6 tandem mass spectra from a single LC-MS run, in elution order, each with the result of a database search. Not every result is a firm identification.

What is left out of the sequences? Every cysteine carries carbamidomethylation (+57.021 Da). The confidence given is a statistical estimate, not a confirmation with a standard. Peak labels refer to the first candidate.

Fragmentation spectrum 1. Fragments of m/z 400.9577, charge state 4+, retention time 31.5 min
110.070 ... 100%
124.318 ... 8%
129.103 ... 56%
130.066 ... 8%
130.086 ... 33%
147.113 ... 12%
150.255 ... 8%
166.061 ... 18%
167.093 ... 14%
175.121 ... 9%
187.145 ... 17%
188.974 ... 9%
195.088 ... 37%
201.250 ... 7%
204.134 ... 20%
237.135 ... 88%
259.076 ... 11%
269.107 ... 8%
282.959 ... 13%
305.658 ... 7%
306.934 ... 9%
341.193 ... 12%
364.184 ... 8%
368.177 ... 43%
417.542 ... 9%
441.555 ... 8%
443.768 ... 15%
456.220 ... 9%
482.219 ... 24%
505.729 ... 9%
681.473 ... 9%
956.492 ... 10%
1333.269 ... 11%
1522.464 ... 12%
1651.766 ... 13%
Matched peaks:
147.11: y1 +K
204.13: y2 +G
341.19: y3 +H
456.22: y4 +D
237.14: b2 +VH
368.18: b3 +M
482.22: b4 +N
129.10: y1-18
130.09: y1-17
167.09: GH-28 internal
195.09: GH internal
269.11: HM internal
110.07: immonium H
Leading candidate: VHMNVGTIGHVDHGK
Assignment confidence: very strong, 99%
PTMs: none | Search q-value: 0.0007 | Neutral mass: 1599.802 Da

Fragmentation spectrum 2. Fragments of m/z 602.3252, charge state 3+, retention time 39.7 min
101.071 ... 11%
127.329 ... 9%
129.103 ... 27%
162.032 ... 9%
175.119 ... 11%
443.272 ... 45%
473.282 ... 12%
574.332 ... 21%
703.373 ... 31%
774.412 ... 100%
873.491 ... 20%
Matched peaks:
175.12: y1 +R
473.28: y4 +AVQ
574.33: y5 +T
774.41: y7 +AE
873.49: y8 +V
703.37: b7
101.07: immonium Q
Leading candidate: KSTPFAAQTVAETAVQR
Assignment confidence: strong, 90%
PTMs: none | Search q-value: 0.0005 | Neutral mass: 1803.954 Da

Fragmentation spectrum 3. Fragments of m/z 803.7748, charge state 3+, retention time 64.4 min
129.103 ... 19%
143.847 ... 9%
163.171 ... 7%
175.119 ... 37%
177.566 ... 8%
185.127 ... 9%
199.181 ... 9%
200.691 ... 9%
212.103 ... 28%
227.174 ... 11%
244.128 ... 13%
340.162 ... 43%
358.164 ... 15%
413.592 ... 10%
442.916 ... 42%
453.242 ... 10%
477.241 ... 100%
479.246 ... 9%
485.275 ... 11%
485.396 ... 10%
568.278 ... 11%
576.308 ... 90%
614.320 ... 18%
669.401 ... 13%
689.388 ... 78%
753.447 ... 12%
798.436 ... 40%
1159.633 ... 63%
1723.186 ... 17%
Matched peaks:
175.12: y1 +R
477.24: y5
576.31: y6 +V
689.39: y7 +L
1159.63: y11
185.13: b2 +AL
669.40: b7
798.44: b8 +E
199.18: IL-28 internal
212.10: PN internal
227.17: IL internal
244.13: KD internal
340.16: PNQ internal
Leading candidate: ALKDAGLEPNQIDEILLVGGSTR
Assignment confidence: strong, 90%
PTMs: none | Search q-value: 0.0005 | Neutral mass: 2408.303 Da

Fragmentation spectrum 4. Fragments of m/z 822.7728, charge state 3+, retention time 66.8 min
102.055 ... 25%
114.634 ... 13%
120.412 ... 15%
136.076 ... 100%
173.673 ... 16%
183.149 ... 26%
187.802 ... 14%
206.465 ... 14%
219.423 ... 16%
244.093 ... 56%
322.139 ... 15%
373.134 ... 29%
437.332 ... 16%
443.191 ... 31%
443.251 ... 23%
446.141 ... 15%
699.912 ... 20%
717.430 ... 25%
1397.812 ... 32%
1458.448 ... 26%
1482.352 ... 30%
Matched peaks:
717.43: y6
1397.81: y13
244.09: b2 +NE
373.13: b3 +E
322.14: SAY internal
102.06: immonium E
136.08: immonium Y
Leading candidate: NEELSAYYVPLGIDGKPVNFLK
Assignment confidence: weak, 60%
Neutral mass: 2465.297 Da

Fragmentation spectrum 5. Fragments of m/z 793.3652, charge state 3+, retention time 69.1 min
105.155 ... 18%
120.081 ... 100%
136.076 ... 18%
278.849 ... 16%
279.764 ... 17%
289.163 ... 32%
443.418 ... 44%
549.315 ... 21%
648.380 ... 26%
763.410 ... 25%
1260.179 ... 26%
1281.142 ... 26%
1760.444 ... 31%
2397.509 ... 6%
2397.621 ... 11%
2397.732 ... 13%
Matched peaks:
289.16: y3 +GGR
549.32: y5 +FI
648.38: y6 +V
763.41: y7 +D
120.08: immonium F
136.08: immonium Y
Leading candidate: SNWKFDPYEGFEDDVFIGGR
Assignment confidence: weak, 60%
Neutral mass: 2377.074 Da

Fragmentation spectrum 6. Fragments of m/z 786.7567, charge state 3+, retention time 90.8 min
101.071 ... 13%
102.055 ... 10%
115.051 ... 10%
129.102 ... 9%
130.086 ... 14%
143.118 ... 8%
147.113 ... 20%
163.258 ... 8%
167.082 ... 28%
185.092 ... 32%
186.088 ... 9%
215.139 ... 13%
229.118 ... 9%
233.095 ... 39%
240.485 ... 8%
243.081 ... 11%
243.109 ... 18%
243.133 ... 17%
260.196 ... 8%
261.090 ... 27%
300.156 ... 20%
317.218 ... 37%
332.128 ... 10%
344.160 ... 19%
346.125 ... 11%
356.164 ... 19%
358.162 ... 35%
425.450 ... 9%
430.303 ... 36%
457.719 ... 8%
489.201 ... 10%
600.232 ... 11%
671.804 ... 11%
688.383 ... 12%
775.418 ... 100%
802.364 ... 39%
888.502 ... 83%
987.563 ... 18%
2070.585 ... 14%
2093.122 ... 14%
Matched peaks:
147.11: y1 +K
260.20: y2 +L
317.22: y3 +G
430.30: y4 +L
688.38: y6 +EE
775.42: y7 +S
888.50: y8 +I
987.56: y9 +V
261.09: b2 +EM
802.36: b7
129.10: y1-18
130.09: y1-17
243.08: b2-18
356.16: b3-18
600.23: b5-18
102.06: a1
233.10: a2
115.05: GG internal
186.09: GQ internal
215.14: LT internal
229.12: DI internal
243.11: GGQ internal
243.13: LE internal
300.16: DIA internal
346.13: SEE internal
358.16: LED internal
489.20: MLED internal
101.07: immonium Q
Leading candidate: EMLEDIAILTGGQVISEELGLK
Assignment confidence: strong, 90%
PTMs: none | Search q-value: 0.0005 | Neutral mass: 2357.248 Da

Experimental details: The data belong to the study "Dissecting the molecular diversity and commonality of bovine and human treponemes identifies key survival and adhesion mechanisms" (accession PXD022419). Experimental condition: material: cell pellet. enzyme=trypsin. Instrument of acquisition: Q Exactive.